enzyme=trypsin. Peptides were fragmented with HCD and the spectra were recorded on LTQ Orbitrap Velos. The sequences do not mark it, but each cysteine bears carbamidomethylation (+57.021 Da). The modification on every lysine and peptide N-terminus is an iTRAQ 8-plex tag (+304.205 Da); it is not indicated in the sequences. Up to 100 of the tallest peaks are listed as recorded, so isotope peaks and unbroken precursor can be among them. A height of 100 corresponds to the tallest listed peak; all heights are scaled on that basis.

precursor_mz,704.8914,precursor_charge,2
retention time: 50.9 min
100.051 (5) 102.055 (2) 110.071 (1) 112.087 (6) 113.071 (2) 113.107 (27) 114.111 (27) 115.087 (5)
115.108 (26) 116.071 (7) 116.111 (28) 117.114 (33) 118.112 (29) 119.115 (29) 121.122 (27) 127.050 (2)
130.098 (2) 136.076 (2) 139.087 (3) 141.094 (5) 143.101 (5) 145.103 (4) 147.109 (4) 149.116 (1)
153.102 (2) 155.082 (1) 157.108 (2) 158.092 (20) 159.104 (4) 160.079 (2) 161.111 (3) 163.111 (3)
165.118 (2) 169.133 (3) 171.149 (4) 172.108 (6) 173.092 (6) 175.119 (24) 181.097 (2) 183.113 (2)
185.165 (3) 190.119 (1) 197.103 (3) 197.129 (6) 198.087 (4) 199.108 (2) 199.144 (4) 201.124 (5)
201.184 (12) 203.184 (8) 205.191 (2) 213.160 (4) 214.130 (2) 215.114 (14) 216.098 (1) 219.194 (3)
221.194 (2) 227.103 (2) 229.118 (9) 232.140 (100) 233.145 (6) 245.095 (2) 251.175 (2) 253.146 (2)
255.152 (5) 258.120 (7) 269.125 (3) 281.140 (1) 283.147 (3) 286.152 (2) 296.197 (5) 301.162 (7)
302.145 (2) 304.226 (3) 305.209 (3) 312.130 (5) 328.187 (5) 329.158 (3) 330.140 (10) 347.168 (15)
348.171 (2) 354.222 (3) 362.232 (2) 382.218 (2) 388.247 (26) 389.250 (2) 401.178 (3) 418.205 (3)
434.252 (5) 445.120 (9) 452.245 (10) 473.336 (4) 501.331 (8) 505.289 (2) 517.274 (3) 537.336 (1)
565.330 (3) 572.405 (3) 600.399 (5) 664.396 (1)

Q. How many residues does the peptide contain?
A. It has 10 residues.

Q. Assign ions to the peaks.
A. y1 (175.119); y2 (232.140); y3 (347.168); y4 (418.205); y5 (517.274); b1 (452.245); b2 (565.330); b3 (664.396); y1-H2O (157.108); y1-NH3 (158.092); y2-H2O (214.130); y2-NH3 (215.114); y3-H2O (329.158); y3-NH3 (330.140); y4-NH3 (401.178); b2-CH4SO (501.331); b3-CH4SO (600.399); a2 (537.336); int(VV-CO) (171.149); int(LV-CO) (185.165); int(VV) (199.144); int(VE-CO) (201.124); int(LV) (213.160); int(VE) (229.118); int(VVE) (328.187); E immonium (102.055); R-NH3 immonium (112.087); intact tag (305.209); tag reporter (113.107); tag reporter (114.111); tag reporter (115.108); tag reporter (116.111); tag reporter (117.114); tag reporter (118.112); tag reporter (119.115); tag reporter (121.122); y2 M+1 (233.145); y3 M+1 (348.171)

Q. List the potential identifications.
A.
1. M[Oxidation]LVVEVAN[Deamidated]GR (confident)

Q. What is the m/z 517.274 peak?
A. The signal at m/z 517.274 corresponds to y5, namely the last 5 residues (VANGR), charge 1+.

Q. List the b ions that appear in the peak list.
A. b1, b2 and b3.

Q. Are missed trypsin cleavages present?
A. It has none.

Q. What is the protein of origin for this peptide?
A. tRNA-splicing endonuclease subunit Sen34 (Tsen34, A0ABK0L8H2, Rattus norvegicus), residues 18 to 27.